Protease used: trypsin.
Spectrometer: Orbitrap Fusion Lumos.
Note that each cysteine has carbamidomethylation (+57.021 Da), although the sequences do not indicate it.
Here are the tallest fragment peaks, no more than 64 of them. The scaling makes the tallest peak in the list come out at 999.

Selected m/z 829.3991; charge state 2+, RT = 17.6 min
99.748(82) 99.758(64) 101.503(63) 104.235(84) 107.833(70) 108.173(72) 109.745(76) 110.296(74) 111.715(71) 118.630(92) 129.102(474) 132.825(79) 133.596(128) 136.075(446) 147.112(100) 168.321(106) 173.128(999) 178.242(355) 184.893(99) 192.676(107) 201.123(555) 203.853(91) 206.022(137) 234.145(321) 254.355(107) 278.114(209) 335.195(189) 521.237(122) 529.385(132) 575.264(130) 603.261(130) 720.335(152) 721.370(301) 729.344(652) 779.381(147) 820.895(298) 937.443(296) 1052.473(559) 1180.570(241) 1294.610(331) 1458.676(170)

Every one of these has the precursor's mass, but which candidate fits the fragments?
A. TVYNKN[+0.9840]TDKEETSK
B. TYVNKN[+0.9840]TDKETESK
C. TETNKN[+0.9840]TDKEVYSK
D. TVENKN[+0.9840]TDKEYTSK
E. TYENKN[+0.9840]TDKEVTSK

Answer A: TVYNKN[+0.9840]TDKEETSK.

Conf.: 0.99
Peaks accounted for: 129.102: y1-H2O, 136.075: Imm-Y, 147.112: y1, 173.128: a2, 201.123: b2, 234.145: y2, 278.114: internal-YN, 335.195: y3, 521.237: internal-YNKN[+0.9840], 575.264: y5-H2O, 720.335: y12-H2O++, 721.370: y6, 729.344: y12++, 820.895: parent-NH3++, 1052.473: y9, 1180.570: y10, 1294.610: y11